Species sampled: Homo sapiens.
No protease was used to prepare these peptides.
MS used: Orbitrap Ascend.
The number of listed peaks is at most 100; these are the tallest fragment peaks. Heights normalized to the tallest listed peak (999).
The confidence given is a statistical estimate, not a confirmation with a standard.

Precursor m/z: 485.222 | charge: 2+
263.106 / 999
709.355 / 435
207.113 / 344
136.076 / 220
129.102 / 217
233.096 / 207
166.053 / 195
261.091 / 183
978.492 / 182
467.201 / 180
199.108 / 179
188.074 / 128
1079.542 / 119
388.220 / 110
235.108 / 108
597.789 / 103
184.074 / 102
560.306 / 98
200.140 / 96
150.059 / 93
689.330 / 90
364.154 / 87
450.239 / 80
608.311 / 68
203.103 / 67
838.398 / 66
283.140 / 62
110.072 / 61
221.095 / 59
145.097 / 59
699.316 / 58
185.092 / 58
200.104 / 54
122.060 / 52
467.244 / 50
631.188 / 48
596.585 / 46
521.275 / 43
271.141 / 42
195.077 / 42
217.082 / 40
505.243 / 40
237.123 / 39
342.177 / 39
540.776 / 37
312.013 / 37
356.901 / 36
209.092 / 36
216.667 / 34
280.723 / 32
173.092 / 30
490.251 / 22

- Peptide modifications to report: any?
  No, nothing to report.

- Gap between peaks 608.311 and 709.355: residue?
  The distance between the peaks is 101.044, which fits the residue mass of threonine (T), 101.048.

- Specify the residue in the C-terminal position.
  Methionine [M].

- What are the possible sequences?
  - METSAKTAM (99%)

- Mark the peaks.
  709.36 = y7+ | 233.10 = a2+ | 261.09 = b2+ | 388.22 = int TSAK | 150.06 = y1+ | 450.24 = y4+ | 608.31 = y6+ | 838.40 = y8+ | 221.10 = y2+ | 521.28 = y5+

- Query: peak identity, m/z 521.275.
  The peak at m/z 521.275 comes from y5+, that is, the last 5 residues (AKTAM), charge 1+.

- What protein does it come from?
  Ras-related protein Rab-5B (RAB5B, P61020), residues 160 to 168 (other genes whose proteins hold it: 1).

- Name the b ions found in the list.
  b2.

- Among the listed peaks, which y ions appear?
  y1, y2, y4, y5, y6, y7 and y8.